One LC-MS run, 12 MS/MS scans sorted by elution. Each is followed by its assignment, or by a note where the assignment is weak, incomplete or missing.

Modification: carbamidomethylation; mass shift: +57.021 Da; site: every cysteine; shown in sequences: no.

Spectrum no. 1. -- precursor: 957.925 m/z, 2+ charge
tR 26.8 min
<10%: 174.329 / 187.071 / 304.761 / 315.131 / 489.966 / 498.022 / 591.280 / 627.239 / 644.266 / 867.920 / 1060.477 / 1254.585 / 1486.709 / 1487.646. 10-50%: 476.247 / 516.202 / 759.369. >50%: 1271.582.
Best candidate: ADQNSQPNTAEPADSVDR (90%)
Formula: C75H119N25O34; Theoretical neutral mass: 1913.8351 Da; Explained intensity: 80%
Fragment annotation: 187.07 -> b2 | 315.13 -> b3 | 476.25 -> y4 | 516.20 -> b5 | 591.28 -> y5 | 627.24 -> b6-17 | 644.27 -> b6 | 759.37 -> y7 | 1060.48 -> y10 | 1271.58 -> y12

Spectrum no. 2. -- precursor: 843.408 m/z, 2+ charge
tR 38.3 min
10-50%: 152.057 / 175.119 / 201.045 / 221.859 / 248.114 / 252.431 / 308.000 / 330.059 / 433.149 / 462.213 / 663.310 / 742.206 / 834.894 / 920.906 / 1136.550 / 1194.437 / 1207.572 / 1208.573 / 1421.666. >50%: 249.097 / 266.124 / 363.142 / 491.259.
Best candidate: QHNVALCSIGN[Deamidated]GTASR (90%)
Formula: C67H112N24O25S; Theoretical neutral mass: 1684.7951 Da; Explained intensity: 64%
Fragment annotation: 175.12 -> y1 | 248.11 -> b2-18 | 249.10 -> b2-17 | 266.12 -> b2 | 363.14 -> b3-17 | 462.21 -> b4-17 | 491.26 -> y5 | 663.31 -> y7 | 834.89 -> precursor-17^2 | 1136.55 -> y11 | 1207.57 -> y12 | 1208.57 -> y12+i

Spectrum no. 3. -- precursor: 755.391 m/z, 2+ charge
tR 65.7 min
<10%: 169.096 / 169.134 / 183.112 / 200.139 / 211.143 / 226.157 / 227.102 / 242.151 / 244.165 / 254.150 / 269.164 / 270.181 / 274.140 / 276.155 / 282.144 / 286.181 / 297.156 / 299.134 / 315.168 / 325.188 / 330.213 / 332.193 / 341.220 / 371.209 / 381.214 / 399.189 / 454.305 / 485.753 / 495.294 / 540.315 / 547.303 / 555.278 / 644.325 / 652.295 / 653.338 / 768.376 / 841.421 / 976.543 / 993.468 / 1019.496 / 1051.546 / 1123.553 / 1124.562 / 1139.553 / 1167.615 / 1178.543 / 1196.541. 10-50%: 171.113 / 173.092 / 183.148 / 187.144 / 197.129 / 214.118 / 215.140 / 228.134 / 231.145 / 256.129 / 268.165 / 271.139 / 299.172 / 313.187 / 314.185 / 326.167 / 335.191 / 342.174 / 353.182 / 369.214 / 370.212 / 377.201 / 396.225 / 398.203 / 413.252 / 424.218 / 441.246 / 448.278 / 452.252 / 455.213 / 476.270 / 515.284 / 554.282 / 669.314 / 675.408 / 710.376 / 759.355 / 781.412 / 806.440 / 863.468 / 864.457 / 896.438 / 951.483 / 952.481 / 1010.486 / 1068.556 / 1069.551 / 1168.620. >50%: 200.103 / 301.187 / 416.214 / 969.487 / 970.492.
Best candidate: LTATLNN[Deamidated]AYAVTEK (98%)
Formula: C66H108N16O24; Theoretical neutral mass: 1508.7722 Da; Explained intensity: 19%
Fragment annotation: 187.14 -> a2 | 197.13 -> b2-18 | 215.14 -> b2 | 268.17 -> b3-18 | 276.16 -> y2 | 286.18 -> b3 | 369.21 -> b4-18 | 377.20 -> y3 | 476.27 -> y4 | 547.30 -> y5 | 710.38 -> y6 | 781.41 -> y7 | 896.44 -> y8 | 993.47 -> y9-17 | 1010.49 -> y9 | 1123.55 -> y10 | 1124.56 -> y10+i

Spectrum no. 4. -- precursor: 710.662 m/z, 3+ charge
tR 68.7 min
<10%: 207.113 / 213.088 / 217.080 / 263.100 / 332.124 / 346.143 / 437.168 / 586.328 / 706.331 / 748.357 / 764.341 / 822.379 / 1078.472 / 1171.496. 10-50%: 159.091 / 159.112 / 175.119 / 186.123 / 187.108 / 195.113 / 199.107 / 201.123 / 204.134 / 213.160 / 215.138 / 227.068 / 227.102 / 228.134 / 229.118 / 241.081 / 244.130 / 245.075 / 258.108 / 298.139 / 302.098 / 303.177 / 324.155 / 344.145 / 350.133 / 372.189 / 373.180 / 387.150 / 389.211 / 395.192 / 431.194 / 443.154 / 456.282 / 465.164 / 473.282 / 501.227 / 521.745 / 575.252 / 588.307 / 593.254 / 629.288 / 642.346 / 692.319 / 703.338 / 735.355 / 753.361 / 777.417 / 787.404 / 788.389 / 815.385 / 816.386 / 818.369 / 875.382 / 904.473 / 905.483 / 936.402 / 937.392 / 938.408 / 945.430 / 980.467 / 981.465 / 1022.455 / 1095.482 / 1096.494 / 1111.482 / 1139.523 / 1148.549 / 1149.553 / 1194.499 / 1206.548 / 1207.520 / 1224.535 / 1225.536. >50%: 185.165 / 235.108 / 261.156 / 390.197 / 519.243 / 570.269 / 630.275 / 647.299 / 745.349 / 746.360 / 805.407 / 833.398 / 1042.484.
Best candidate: LTFSEADPEPPEAPESEQR at M+1 (99%)
Formula: C91H137N23O36; Theoretical neutral mass: 2127.9597 Da; Explained intensity: 26%
Fragment annotation: 175.12 -> y1 | 215.14 -> b2 | 298.14 -> int(PEA) | 303.18 -> y2 | 324.16 -> int(PEP) | 373.18 -> y6^2 | 395.19 -> int(PPEA) | 519.24 -> y4 | 521.75 -> y9^2 | 570.27 -> y10^2 | 630.28 -> y5-18 | 745.35 -> y6 | 764.34 -> b7 | 816.39 -> y7 | 875.38 -> y16-18^2 | 945.43 -> y8 | 1042.48 -> y9 | 1139.52 -> y10

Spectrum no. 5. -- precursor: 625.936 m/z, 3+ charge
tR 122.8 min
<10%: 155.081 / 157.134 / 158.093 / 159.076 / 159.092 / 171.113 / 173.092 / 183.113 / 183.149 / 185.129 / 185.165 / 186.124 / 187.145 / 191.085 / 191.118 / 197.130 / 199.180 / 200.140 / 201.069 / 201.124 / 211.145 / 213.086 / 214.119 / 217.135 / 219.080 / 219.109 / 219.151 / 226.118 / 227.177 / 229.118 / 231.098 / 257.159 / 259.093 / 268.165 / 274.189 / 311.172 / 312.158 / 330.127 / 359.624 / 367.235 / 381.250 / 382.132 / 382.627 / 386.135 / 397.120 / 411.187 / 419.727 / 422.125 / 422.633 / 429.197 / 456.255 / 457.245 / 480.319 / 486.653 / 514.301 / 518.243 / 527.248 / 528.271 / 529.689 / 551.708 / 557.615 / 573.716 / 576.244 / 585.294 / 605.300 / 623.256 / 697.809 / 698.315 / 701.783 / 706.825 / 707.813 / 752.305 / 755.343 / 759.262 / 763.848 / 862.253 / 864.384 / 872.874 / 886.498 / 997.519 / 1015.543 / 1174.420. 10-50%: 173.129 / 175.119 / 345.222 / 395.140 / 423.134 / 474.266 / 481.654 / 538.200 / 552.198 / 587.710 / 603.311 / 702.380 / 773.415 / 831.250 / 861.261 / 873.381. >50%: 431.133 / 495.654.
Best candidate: MSMNPFDEIAVEEAVR with a calcium ion in place of two protons (+37.947 Da); the site is not settled (90%)
Fragment annotation: 158.09 -> y1-17 | 175.12 -> y1 | 191.09 -> a2 | 201.07 -> b2-18 | 219.08 -> b2 | 257.16 -> y2-17 | 274.19 -> y2 | 330.13 -> int(EEA) | 345.22 -> y3 | 429.20 -> int(AVEE) | 456.26 -> y4-18 | 457.25 -> y4-17 | 474.27 -> y4 | 576.24 -> y10-17^2 | 585.29 -> y5-18 | 603.31 -> y5 | 697.81 -> y12-18^2 | 698.32 -> y12-17^2 | 702.38 -> y6 | 706.83 -> y12^2 | 755.34 -> y13-17^2 | 763.85 -> y13^2 | 773.42 -> y7 | 861.26 -> b7 | 872.87 -> y15^2 | 873.38 -> y15^2+i | 886.50 -> y8 | 997.52 -> y9-18 | 1015.54 -> y9 | 1174.42 -> b10

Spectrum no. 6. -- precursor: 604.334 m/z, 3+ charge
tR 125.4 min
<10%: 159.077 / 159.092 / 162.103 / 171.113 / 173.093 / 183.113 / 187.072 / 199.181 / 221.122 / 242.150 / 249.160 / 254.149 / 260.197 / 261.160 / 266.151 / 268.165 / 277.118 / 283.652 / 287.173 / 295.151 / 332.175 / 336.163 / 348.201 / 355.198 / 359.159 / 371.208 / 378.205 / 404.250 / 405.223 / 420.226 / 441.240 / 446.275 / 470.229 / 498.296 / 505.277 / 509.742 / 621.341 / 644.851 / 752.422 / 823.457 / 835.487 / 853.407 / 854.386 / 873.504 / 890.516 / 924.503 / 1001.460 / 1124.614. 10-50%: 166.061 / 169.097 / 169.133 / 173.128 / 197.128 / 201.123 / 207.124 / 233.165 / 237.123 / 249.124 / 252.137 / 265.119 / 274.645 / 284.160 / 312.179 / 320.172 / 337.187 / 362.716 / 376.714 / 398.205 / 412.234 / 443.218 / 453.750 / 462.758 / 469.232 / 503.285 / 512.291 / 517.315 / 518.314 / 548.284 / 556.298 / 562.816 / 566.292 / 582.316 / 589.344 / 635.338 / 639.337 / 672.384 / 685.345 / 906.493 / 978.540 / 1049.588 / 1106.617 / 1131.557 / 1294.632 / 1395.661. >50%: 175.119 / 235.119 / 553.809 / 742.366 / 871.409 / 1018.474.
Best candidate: PAPATQPVASGGFIAWLK (90%)
Formula: C86H131N21O22; Theoretical neutral mass: 1809.9778 Da; Explained intensity: 9%
Fragment annotation: 159.09 -> immonium W | 169.10 -> b2 | 260.20 -> y2 | 266.15 -> b3 | 337.19 -> b4 | 420.23 -> b5-18 | 446.28 -> y3 | 517.32 -> y4 | 548.28 -> b6-18 | 566.29 -> b6 | 978.54 -> y9 | 1049.59 -> y10

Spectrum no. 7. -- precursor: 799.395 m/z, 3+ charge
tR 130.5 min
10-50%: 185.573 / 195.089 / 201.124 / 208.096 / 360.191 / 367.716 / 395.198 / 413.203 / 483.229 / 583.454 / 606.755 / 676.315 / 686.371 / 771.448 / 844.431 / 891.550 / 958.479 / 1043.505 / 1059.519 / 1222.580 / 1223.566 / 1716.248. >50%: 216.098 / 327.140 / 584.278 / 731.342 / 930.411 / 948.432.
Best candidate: QSITSSAASDIIYTNLFTGVHGN (90%)
Formula: C104H162N28O37; Theoretical neutral mass: 2395.1656 Da; Explained intensity: 70%
Fragment annotation: 195.09 -> int(HG) | 201.12 -> int(SI) | 216.10 -> b2 | 327.14 -> y3 | 413.20 -> b4-17 | 483.23 -> y5 | 584.28 -> y6 | 731.34 -> y7 | 844.43 -> y8 | 930.41 -> b10-18 | 948.43 -> b10 | 958.48 -> y9 | 1043.51 -> b11-18 | 1059.52 -> y10 | 1222.58 -> y11

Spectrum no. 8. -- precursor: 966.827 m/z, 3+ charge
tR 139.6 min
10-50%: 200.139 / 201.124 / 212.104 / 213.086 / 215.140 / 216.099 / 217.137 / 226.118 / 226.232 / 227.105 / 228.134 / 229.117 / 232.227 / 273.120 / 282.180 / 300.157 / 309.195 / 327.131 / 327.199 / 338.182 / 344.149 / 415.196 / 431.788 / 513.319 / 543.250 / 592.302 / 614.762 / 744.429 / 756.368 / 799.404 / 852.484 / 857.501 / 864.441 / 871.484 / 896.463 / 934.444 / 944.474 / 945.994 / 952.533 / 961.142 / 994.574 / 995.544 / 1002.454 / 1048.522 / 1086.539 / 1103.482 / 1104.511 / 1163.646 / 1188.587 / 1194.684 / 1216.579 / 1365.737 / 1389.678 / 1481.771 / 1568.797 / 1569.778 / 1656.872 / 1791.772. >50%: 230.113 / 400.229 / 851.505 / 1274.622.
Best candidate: VRTDEESGQTIISGMGELHLEILVDR at M+1 (90%)
Formula: C122H205N35O44S; Theoretical neutral mass: 2896.4600 Da; Explained intensity: 17%
Fragment annotation: 273.12 -> y2-17 | 543.25 -> b10-18^2 | 744.43 -> y6 | 857.50 -> y7 | 994.57 -> y8 | 1002.45 -> b9 | 1103.48 -> b10 | 1188.59 -> a11 | 1216.58 -> b11 | 1481.77 -> y13 | 1568.80 -> y14

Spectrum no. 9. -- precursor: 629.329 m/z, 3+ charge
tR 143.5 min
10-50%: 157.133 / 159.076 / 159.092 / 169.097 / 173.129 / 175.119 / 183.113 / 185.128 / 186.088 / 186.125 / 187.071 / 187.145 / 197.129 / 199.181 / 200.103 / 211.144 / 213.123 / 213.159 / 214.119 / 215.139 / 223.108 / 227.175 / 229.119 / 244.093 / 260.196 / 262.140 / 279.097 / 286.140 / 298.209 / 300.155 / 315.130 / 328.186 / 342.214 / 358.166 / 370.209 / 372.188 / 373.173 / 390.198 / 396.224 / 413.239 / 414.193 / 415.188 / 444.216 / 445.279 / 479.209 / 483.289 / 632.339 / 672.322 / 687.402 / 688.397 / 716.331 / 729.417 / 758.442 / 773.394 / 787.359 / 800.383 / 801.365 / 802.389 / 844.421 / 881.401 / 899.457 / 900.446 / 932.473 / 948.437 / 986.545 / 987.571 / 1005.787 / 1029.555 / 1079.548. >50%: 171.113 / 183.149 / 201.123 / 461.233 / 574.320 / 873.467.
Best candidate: VADQ[Deamidated]ISDAVLDAILAQDK (90%)
Formula: C81H136N20O31; Theoretical neutral mass: 1884.9680 Da; Explained intensity: 38%
Fragment annotation: 171.11 -> b2 | 262.14 -> y2 | 286.14 -> b3 | 300.16 -> int(LDA) | 315.13 -> int(AQD) | 328.19 -> int(VLD) | 372.19 -> y3-18 | 373.17 -> y3-17 | 390.20 -> y3 | 413.24 -> int(LDAI) | 415.19 -> b4 | 461.23 -> y4 | 574.32 -> y5 | 687.40 -> y6 | 758.44 -> y7 | 801.37 -> b8 | 873.47 -> y8 | 986.55 -> y9

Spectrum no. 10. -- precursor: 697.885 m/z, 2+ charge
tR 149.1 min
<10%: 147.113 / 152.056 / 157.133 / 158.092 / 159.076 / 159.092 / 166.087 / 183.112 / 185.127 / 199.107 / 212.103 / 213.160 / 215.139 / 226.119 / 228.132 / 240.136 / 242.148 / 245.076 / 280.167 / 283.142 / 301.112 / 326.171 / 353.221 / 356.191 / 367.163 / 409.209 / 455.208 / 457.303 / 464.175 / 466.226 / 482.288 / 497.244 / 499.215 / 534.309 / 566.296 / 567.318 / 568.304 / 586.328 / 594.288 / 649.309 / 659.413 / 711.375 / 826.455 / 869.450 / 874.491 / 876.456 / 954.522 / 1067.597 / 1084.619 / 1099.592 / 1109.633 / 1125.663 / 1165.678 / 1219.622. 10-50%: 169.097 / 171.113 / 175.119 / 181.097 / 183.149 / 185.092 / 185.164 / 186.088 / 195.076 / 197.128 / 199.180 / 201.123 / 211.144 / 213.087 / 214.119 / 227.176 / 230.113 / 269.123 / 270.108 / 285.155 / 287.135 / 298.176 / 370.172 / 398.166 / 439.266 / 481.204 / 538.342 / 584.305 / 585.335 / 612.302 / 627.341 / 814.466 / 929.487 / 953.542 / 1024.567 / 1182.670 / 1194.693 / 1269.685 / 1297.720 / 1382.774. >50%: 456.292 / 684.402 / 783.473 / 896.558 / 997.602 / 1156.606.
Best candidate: PDGQTLVVEPLAR (99%)
Formula: C61H103N17O20; Theoretical neutral mass: 1393.7565 Da; Explained intensity: 61%
Fragment annotation: 157.13 -> int(LA-28) | 158.09 -> y1-17 | 175.12 -> y1 | 183.15 -> int(PL-28) | 185.09 -> a2 | 185.13 -> int(LA) | 185.16 -> int(LV-28) | 186.09 -> int(GQ) | 195.08 -> b2-18 | 197.13 -> int(TL-18) | 211.14 -> int(PL) | 212.10 -> int(QT-18) | 213.09 -> b2 | 213.16 -> int(LV) | 215.14 -> int(TL) | 230.11 -> int(QT) | 269.12 -> int(GQT-18) | 270.11 -> b3 | 287.14 -> int(GQT) | 301.11 -> int(DGQ) | 326.17 -> int(VEP) | 370.17 -> a4 | 398.17 -> b4 | 439.27 -> y4-17 | 456.29 -> y4 | 481.20 -> b5-18 | 499.22 -> b5 | 567.32 -> y5-18 | 568.30 -> y5-17 | 584.31 -> a6 | 585.34 -> y5 | 594.29 -> b6-18 | 612.30 -> b6 | 684.40 -> y6 | 711.38 -> b7 | 783.47 -> y7 | 896.56 -> y8 | 997.60 -> y9 | 1125.66 -> y10 | 1182.67 -> y11 | 1297.72 -> y12

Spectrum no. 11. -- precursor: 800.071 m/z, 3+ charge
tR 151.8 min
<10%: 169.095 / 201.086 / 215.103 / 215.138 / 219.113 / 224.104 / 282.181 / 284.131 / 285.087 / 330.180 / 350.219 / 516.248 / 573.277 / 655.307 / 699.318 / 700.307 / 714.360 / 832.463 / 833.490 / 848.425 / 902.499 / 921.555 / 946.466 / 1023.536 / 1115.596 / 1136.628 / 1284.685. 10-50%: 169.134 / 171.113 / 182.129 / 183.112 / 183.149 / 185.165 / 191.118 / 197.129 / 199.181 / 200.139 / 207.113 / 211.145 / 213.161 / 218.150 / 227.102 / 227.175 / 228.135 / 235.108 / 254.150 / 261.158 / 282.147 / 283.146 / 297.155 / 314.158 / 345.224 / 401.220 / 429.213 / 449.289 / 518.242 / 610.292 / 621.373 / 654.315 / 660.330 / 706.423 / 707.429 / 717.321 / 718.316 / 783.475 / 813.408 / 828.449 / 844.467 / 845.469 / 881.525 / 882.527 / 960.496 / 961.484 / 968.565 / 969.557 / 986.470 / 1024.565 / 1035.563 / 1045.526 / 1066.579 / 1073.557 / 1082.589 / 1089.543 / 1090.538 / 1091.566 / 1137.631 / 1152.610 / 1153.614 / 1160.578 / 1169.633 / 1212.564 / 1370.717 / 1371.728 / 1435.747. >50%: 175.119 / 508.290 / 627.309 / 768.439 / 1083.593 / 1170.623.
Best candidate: N[Deamidated]GWLTVQADPEIIFSVPPEER (65%)
Fragment annotation: 175.12 -> y1 | 314.16 -> y5^2 | 573.28 -> b5 | 610.29 -> y5-17 | 627.31 -> y5 | 654.32 -> b6-18 | 655.31 -> b6-17 | 813.41 -> y7 | 960.50 -> y8 | 986.47 -> b9 | 1073.56 -> y9 | 1169.63 -> y10-17 | 1212.56 -> b11

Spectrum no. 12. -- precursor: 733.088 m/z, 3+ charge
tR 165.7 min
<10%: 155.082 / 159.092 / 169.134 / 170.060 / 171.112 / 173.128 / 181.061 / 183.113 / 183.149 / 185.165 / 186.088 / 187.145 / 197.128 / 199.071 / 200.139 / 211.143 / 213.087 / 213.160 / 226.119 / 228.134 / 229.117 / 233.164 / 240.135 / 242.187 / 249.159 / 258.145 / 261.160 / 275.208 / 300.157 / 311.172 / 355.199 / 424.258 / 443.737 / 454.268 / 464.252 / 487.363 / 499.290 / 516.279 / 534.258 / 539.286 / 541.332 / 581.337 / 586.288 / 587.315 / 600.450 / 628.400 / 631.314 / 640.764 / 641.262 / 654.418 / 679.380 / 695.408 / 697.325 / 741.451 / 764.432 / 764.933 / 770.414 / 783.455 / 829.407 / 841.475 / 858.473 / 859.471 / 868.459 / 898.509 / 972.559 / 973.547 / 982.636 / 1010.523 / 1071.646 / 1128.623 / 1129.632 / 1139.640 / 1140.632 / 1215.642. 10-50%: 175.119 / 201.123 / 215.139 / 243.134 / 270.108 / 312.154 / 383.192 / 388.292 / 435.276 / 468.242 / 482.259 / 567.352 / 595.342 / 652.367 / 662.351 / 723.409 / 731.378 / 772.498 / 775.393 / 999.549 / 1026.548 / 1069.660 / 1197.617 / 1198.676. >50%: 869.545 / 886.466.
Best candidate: no peptide assigned

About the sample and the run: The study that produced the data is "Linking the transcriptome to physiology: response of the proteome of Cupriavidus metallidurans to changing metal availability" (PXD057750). Species of origin: Cupriavidus metallidurans CH34. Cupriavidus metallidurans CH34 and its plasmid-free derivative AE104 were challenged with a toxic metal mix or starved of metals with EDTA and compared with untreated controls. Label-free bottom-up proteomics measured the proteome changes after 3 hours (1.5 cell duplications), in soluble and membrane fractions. Sample conditions: medium: Tris-buffered mineral salt medium with sodium gluconate. Cleavage enzyme: trypsin. Spectra were acquired by HCD fragmentation; the instrument was Orbitrap Exploris 480.